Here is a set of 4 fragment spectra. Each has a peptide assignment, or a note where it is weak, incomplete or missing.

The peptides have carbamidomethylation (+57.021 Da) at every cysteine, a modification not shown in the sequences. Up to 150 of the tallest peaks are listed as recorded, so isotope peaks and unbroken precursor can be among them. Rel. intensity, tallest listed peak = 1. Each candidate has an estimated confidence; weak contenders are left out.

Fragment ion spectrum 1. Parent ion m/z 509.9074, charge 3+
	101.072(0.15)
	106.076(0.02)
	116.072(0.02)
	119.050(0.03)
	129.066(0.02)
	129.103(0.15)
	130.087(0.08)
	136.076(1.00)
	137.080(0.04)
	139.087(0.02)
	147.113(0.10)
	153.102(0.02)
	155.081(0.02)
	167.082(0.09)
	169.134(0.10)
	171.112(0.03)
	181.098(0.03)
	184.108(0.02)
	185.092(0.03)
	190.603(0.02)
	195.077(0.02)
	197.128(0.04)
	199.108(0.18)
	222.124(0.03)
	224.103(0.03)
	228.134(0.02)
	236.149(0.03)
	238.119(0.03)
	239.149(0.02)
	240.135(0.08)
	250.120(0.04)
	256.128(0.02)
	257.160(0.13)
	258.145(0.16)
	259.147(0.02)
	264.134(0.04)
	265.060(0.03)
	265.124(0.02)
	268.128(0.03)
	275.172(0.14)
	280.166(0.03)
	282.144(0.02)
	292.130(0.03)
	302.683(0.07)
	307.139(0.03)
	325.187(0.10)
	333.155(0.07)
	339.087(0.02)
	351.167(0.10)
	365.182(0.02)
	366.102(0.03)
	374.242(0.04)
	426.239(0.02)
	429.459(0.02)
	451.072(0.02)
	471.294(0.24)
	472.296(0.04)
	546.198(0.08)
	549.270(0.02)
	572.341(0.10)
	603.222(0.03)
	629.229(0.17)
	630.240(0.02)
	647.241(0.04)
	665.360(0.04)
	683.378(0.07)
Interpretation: TPS(ph)PTTYQTPVQK
Estimated probability: 0.90
Also possible: T(ph)PSPTTYQTPVQK (0.05)
The site of the modification is ambiguous.
Matched peaks for the leading candidate:
147.113  y1
275.172  y2
374.242  y3
471.294  y4
236.149  y4++
572.341  y5
199.108  b2
129.103  y1-H2O
130.087  y1-NH3
257.160  y2-H2O
258.145  y2-NH3
683.378  y6-NH3
181.098  b2-H2O
268.128  b3-H3PO4
365.182  b4-H3PO4
546.198  b5-H2O
647.241  b6-H2O
171.112  a2
169.134  internal PV-CO
197.128  internal PV
228.134  internal VQ
264.134  internal YQ-CO
265.060  internal PS(ph)
292.130  internal YQ
325.187  internal PVQ
101.072  imm Q
136.076  imm Y
137.080  imm Y isotope
259.147  y2-NH3 isotope
472.296  y4 isotope

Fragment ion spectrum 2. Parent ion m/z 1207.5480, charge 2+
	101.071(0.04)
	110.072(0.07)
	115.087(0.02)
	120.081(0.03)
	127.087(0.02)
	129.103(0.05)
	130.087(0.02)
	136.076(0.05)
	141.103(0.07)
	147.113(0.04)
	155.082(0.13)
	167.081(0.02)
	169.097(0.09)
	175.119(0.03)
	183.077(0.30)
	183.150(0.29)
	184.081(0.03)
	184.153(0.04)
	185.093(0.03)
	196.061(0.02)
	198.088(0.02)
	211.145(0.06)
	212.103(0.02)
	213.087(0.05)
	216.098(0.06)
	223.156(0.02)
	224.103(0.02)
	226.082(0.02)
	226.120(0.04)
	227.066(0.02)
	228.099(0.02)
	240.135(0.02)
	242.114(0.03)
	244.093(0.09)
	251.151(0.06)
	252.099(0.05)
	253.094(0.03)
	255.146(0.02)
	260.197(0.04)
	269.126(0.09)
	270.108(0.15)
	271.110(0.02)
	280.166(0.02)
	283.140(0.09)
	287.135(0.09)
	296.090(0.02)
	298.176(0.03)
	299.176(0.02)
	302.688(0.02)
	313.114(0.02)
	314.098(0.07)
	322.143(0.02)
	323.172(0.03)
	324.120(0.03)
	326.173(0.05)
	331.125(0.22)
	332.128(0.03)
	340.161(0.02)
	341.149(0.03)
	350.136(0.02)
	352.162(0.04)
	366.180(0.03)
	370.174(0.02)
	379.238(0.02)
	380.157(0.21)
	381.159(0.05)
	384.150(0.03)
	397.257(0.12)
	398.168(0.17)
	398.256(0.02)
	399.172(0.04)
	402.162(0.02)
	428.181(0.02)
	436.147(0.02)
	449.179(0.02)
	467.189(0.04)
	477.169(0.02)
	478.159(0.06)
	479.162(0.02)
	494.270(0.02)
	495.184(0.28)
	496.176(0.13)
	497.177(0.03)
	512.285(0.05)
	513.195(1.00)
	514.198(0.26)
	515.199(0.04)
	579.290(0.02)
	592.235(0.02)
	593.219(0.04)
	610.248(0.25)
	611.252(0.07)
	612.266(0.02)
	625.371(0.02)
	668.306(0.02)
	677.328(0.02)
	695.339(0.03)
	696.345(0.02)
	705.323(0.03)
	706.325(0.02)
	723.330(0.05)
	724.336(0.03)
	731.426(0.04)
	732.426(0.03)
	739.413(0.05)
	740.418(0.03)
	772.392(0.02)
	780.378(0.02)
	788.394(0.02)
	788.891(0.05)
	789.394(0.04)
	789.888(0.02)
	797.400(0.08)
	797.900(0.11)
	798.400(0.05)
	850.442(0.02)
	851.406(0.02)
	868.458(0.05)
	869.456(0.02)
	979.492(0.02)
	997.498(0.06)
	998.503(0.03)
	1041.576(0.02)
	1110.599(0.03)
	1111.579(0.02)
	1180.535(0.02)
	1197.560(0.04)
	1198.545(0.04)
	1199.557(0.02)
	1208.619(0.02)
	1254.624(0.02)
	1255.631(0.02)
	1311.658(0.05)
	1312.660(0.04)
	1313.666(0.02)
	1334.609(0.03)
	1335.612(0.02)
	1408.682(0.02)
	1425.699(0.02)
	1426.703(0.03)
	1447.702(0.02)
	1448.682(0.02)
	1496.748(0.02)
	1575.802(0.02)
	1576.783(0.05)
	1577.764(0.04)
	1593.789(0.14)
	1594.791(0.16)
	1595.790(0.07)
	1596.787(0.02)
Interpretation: (ac)-SAS(ph)QDPIPANGGSIEENLDHLK
Estimated probability: 0.55
Also possible: (ac)-S(ph)ASQDPIPANGGSIEENLDHLK (0.45)
The site of the modification is ambiguous.
Matched peaks for the leading candidate:
147.113  y1
260.197  y2
397.257  y3
512.285  y4
625.371  y5
739.413  y6
868.458  y7
997.498  y8
1254.624  y11
1311.658  y12
1425.699  y13
1496.748  y14
1593.789  y15
797.400  y15++
129.103  y1-H2O
130.087  y1-NH3
494.270  y4-H2O
850.442  y7-H2O
979.492  y8-H2O
1408.682  y13-NH3
788.394  y15-H2O++
788.891  y15-NH3++
183.077  b2-H2O
270.108  b3-H3PO4
398.168  b4-H3PO4
513.195  b5-H3PO4
610.248  b6-H3PO4
723.330  b7-H3PO4
1448.682  b15-H3PO4
1198.545  precursor-H2O++
141.103  internal PA-CO
169.097  internal PA
183.150  internal PI-CO
185.093  internal DP-CO
211.145  internal PI
213.087  internal DP
216.098  internal QD-CO
223.156  internal HL-CO
244.093  internal QD
251.151  internal HL
253.094  internal DH
283.140  internal PAN
326.173  internal DPI
340.161  internal PANG
341.149  internal QDP
366.180  internal LDH
379.238  internal PIPA
101.071  imm Q
110.072  imm H
184.081  b2-H2O isotope
184.153  internal PI-CO isotope
271.110  b3-H3PO4 isotope
399.172  b4-H3PO4 isotope
514.198  b5-H3PO4 isotope
515.199  b5-H3PO4 2nd isotope
611.252  b6-H3PO4 isotope
724.336  b7-H3PO4 isotope
740.418  y6 isotope
789.394  y15-NH3++ isotope
797.900  y15++ isotope
798.400  y15++ 2nd isotope
869.456  y7 isotope
998.503  y8 isotope
1255.631  y11 isotope
1312.660  y12 isotope
1313.666  y12 2nd isotope
1426.703  y13 isotope
1594.791  y15 isotope
1595.790  y15 2nd isotope
1596.787  y15 3rd isotope

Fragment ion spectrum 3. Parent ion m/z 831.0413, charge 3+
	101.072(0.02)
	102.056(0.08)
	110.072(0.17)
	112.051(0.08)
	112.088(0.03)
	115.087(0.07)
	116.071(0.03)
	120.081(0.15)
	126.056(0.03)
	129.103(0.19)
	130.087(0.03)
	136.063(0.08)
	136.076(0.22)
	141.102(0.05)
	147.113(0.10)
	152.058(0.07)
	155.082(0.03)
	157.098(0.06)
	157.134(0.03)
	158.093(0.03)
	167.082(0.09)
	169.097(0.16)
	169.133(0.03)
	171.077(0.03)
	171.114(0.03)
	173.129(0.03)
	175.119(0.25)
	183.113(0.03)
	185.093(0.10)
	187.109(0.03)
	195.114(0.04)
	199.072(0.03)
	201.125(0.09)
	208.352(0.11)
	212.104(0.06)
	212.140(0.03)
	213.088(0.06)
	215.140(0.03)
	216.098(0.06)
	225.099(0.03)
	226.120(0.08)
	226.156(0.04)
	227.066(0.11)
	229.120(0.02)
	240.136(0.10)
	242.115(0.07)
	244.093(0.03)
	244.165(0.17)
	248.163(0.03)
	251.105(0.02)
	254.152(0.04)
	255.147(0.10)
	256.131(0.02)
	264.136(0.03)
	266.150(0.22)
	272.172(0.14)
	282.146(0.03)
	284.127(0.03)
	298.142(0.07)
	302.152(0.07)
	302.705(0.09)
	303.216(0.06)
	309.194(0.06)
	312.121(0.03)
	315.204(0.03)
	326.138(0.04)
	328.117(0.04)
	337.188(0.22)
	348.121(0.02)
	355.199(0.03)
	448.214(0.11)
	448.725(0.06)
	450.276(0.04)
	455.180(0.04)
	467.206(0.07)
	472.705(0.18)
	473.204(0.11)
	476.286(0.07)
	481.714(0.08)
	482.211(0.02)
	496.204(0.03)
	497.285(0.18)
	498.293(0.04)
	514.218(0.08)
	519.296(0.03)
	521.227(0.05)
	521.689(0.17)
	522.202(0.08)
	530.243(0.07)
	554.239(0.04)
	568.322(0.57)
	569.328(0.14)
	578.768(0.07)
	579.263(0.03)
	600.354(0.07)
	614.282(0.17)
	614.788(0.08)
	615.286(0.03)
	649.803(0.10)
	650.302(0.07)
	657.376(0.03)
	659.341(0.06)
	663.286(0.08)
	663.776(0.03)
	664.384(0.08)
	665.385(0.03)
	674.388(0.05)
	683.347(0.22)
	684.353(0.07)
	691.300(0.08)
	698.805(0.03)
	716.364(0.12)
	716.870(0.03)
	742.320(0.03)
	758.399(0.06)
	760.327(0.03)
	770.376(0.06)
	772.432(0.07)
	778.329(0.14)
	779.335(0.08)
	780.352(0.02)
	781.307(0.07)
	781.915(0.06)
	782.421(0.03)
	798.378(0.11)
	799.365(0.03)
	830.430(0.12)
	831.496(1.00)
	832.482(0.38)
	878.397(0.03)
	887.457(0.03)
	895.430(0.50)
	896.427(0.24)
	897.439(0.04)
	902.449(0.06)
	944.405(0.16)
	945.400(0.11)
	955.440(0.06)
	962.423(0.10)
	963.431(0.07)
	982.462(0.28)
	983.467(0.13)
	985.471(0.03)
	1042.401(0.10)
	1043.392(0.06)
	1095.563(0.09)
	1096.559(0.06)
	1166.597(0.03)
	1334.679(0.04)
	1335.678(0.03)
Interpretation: (ac)-AS(ph)FHSHSPSPPAALSPDDAPQPR
Estimated probability: 0.60
Also possible: (ac)-ASFHS(ph)HSPSPPAALSPDDAPQPR (0.25); (ac)-ASFHSHS(ph)PSPPAALSPDDAPQPR (0.15)
The site of the modification is ambiguous.
Matched peaks for the leading candidate:
175.119  y1
272.172  y2
497.285  y4
568.322  y5
683.347  y6
798.378  y7
895.430  y8
448.214  y8++
982.462  y9
1095.563  y10
1166.597  y11
1334.679  y13
716.364  y14++
158.093  y1-NH3
255.147  y2-NH3
780.352  y7-H2O
878.397  y8-NH3
467.206  b4-H3PO4
554.239  b5-H3PO4
691.300  b6-H3PO4
778.329  b7-H3PO4
962.423  b9-H3PO4
1042.401  b9-H2O
481.714  b9-H3PO4++
521.689  b9-H2O++
530.243  b10-H3PO4++
578.768  b11-H3PO4++
614.282  b12-H3PO4++
649.803  b13-H3PO4++
141.102  internal PA-CO
157.098  internal SP-CO
167.082  internal SP-H2O
169.097  internal PA
173.129  internal LS-CO
183.113  internal LS-H2O
185.093  internal SP
195.114  internal PP
201.125  internal LS
213.088  internal PD
225.099  internal HS
226.120  internal PQ
240.136  internal PAA
264.136  internal PSP-H2O
266.150  internal PPA
282.146  internal PSP
284.127  internal DAP
328.117  internal PDD
337.188  internal PPAA
450.276  internal PPAAL
496.204  internal PDDAP
101.072  imm Q
110.072  imm H
112.088  imm R-NH3
120.081  imm F
482.211  b9-H3PO4++ isotope
498.293  y4 isotope
569.328  y5 isotope
614.788  b12-H3PO4++ isotope
615.286  b12-H3PO4++ 2nd isotope
650.302  b13-H3PO4++ isotope
684.353  y6 isotope
716.870  y14++ isotope
779.335  b7-H3PO4 isotope
896.427  y8 isotope
963.431  b9-H3PO4 isotope
983.467  y9 isotope
1096.559  y10 isotope
1335.678  y13 isotope

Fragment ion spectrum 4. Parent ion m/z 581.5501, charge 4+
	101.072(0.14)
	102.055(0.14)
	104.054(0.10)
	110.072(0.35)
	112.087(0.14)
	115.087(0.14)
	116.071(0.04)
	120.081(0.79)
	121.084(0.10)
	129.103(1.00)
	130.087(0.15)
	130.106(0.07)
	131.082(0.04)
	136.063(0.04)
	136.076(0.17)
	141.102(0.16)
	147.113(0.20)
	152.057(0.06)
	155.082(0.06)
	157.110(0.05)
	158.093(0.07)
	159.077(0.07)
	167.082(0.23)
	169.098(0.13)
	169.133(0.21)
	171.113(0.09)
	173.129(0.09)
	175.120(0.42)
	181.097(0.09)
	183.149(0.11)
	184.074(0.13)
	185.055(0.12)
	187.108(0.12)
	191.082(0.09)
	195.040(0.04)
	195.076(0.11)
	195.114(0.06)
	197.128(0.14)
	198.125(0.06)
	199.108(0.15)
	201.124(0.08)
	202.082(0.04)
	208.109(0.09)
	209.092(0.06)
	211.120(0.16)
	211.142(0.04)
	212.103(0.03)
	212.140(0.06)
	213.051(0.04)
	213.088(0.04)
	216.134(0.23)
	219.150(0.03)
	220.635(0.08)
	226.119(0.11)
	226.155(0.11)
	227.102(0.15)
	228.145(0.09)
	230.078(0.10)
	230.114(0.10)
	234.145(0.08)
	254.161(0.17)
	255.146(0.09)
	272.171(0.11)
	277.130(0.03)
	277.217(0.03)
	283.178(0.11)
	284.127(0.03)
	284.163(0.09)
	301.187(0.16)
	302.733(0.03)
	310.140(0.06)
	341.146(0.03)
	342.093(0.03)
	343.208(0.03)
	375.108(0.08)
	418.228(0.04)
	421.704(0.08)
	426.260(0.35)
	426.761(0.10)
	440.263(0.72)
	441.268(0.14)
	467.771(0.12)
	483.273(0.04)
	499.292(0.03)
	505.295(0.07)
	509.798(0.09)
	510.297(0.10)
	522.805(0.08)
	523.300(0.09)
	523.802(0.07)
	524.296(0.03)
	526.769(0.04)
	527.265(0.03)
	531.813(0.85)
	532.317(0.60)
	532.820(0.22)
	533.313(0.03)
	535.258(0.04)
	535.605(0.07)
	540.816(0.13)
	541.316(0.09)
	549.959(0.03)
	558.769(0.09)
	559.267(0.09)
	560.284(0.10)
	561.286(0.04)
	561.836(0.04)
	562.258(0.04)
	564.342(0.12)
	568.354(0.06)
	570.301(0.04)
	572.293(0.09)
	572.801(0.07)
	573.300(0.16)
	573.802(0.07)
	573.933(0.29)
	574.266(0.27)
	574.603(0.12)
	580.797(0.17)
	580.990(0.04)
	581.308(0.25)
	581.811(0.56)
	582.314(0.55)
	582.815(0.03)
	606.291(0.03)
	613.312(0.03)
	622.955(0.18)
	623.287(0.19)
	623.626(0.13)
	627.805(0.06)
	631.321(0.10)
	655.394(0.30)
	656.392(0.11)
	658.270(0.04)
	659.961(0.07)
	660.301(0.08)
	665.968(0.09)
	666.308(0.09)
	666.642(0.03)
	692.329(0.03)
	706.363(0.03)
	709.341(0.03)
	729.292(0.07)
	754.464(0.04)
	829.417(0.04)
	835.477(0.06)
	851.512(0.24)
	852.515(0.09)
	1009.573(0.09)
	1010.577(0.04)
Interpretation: QPS(ph)PGKAPETQLGTPVSKPAPR
Estimated probability: 0.85
Matched peaks:
175.120  y1
272.171  y2
343.208  y3
440.263  y4
220.635  y4++
568.354  y5
655.394  y6
754.464  y7
851.512  y8
426.260  y8++
1009.573  y10
505.295  y10++
561.836  y11++
226.119  b2
157.110  y1-H2O
158.093  y1-NH3
254.161  y2-H2O
255.146  y2-NH3
208.109  b2-H2O
209.092  b2-NH3
375.108  b3-H2O
729.292  b7-NH3
101.072  a1
198.125  a2
283.178  internal PGK
284.163  internal PVS
102.055  imm E
112.087  imm R-NH3
426.761  y8++ isotope
441.268  y4 isotope
656.392  y6 isotope
852.515  y8 isotope
1010.577  y10 isotope

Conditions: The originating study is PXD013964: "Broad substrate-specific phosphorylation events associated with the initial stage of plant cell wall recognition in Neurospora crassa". The sample was taken from Neurospora crassa. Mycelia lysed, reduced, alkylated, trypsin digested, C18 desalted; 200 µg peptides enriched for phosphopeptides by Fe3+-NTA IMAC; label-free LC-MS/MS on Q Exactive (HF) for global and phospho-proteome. Protein digestion was performed with trypsin.